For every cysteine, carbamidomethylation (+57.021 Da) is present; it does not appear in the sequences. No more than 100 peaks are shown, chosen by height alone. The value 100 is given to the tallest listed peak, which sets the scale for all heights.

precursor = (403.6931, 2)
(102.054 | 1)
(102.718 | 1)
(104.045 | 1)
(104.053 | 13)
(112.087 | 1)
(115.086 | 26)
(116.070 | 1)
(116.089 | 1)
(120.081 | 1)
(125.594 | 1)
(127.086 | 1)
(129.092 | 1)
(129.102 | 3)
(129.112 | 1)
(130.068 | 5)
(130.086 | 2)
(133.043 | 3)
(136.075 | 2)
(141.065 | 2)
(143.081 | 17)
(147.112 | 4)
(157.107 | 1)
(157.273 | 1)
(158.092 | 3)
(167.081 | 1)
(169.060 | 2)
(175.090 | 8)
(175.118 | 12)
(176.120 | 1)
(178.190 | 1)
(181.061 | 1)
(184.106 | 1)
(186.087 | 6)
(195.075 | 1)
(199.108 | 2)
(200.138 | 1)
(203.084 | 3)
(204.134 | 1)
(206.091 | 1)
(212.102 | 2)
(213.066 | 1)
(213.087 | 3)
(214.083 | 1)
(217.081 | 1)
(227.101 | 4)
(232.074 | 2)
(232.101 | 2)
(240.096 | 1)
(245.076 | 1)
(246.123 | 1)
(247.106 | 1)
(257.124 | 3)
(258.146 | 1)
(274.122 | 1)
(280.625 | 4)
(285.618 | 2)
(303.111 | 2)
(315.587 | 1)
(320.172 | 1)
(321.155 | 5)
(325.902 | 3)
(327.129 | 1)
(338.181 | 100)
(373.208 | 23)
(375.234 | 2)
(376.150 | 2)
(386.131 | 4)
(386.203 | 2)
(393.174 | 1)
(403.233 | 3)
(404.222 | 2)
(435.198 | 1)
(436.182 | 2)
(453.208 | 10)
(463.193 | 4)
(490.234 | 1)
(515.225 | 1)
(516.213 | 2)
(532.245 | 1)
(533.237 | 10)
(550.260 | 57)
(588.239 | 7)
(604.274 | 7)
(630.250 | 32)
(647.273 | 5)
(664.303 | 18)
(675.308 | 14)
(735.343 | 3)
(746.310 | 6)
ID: AANPDYR, probability 0.99
Theoretical neutral mass: 805.3719 Da
Mass error: -0.3 ppm
Observed mass: 805.372 Da
Residues whose order the peaks leave open: none
Peaks accounted for:
112.087: imm. R-NH3
115.086: a2
116.089: a2 iso1
129.112: imm. R
136.075: imm. Y
143.081: b2
157.107: y1-H2O
158.092: y1-NH3
175.118: y1
176.120: y1 iso1
184.106: internal-NP-CO
186.087: internal-AN
212.102: internal-NP
213.087: internal-PD
240.096: b3-NH3
257.124: b3
320.172: y2-H2O
321.155: y2-NH3
327.129: internal-NPD
338.181: y2
376.150: internal-PDY
435.198: y3-H2O
436.182: y3-NH3
453.208: y3
532.245: y4-H2O
533.237: y4-NH3
550.260: y4
647.273: y5-NH3
664.303: y5
735.343: y6

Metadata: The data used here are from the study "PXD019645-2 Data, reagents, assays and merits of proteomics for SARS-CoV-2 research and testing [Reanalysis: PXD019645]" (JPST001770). Protease: trypsin. Spectra from Orbitrap Fusion Lumos.